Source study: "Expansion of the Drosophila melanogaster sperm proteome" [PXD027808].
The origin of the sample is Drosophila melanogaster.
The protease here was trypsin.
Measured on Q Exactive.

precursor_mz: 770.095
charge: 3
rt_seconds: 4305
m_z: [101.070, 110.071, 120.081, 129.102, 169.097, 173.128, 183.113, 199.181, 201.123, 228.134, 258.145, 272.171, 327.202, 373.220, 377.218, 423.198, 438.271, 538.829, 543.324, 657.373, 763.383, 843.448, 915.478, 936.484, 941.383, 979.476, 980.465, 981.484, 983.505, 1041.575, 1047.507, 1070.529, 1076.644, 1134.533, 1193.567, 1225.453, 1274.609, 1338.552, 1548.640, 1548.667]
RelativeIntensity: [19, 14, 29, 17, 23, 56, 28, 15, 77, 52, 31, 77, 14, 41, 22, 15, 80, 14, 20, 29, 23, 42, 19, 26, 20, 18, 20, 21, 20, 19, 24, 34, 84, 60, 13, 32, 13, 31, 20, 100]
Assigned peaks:
y10	1076.64
y4	438.27
a2	201.12
imm(F)	120.08
imm(Q)	101.07
y1-18	129.10
y10^2+	538.83
Peptide: EVPAFTFQALQPNTVVKPPPK
Assignment confidence: 60%
Could also be: none found
Observed mass: 2307.263 Da
Looks chimeric with: SLGFSGM[Oxidation]WNGLTPR, 2+, precursor 769.87. Ions: b3 258.15, y2 272.17, y3 373.22, y5 543.32, y7 843.45, y9 1047.51, y10 1134.53